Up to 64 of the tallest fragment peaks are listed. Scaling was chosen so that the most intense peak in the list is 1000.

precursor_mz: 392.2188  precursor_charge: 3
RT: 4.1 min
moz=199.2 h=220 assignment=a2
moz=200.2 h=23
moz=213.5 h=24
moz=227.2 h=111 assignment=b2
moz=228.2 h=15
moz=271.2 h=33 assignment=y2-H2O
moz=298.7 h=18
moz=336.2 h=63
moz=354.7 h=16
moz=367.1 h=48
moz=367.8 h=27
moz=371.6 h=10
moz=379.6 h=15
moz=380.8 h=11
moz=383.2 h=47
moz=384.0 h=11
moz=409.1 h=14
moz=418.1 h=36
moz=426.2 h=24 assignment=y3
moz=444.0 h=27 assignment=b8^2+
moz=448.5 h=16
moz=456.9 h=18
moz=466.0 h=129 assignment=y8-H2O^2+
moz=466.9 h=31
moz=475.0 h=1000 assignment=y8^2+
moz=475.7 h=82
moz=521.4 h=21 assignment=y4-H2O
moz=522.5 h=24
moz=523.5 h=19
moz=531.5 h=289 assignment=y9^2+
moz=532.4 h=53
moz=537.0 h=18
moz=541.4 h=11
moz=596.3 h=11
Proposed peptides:
#1 LLNTHGIHNR - 99%
Precursor error: -1.8 ppm
Explained intensity: 74%
Cleavages seen: 4 of 9
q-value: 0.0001

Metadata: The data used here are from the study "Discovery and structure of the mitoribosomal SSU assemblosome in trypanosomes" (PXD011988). Organism of origin: Trypanosoma brucei brucei TREU927. Sample conditions: strain: TREU927; material: affinity-purified mitoribosomal small subunit assembly intermediate. enzyme=trypsin. MS used: LTQ Orbitrap Elite. Fragment tolerance: 0.5 m/z.